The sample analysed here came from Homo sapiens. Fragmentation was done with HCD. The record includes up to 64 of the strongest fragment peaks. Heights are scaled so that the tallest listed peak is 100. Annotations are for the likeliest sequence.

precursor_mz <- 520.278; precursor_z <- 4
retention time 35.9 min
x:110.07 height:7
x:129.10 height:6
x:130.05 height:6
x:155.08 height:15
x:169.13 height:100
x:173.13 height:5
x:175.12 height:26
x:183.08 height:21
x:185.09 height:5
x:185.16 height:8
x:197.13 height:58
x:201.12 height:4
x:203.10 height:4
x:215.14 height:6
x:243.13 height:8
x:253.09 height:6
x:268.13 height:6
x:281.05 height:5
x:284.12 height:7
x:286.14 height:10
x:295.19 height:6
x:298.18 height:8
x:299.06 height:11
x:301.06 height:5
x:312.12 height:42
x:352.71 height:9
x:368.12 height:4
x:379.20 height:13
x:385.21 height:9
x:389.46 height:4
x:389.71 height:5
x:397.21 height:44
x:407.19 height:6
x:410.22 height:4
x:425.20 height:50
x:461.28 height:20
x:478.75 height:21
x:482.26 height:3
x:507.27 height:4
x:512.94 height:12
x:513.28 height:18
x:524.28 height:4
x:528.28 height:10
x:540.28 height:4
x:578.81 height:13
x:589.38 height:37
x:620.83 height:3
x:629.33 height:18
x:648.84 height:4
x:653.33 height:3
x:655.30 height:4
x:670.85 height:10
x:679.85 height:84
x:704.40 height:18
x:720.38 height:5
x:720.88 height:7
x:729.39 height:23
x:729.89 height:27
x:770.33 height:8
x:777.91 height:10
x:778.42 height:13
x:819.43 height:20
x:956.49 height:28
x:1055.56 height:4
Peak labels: 110.07 = immonium H, 155.08 = a2, 173.13 = int(VT-CO), 175.12 = y1, 183.08 = b2, 185.09 = int(TT-H2O), 197.13 = y5+++, 201.12 = int(VT), 203.10 = int(TT), 215.14 = int(EI-CO), 243.13 = int(EI), 253.09 = int(HD), 284.12 = a3, 295.19 = y5++, 298.18 = int(PVT), 312.12 = b3, 352.71 = y6++, 368.12 = int(HDD), 397.21 = a4, 407.19 = b4-H2O, 410.22 = y7++, 425.20 = b4, 461.28 = y4, 478.75 = y8++, 524.28 = b5, 528.28 = y9++, 578.81 = y10++, 589.38 = y5, 629.33 = y11++, 670.85 = y12-H2O++, 679.85 = y12++, 704.40 = y6, 729.39 = y13++, 729.89 = y13++ iso1, 777.91 = y14++, 778.42 = y14++ iso1, 819.43 = y7, 956.49 = y8, 1055.56 = y9
Interpretation: (pyro)-QAEIVPVTTTVHDDKGTKR
Certainty: 99%
PTMs: cyclisation to pyroglutamate on the N-terminus | Formula: C89H148N26O31 | Theoretical neutral mass: 2077.0804 Da | Explained intensity: 73% | Protein match: 3-ketoacyl-CoA thiolase, peroxisomal (ACAA1, P09110) | Taxon: Homo sapiens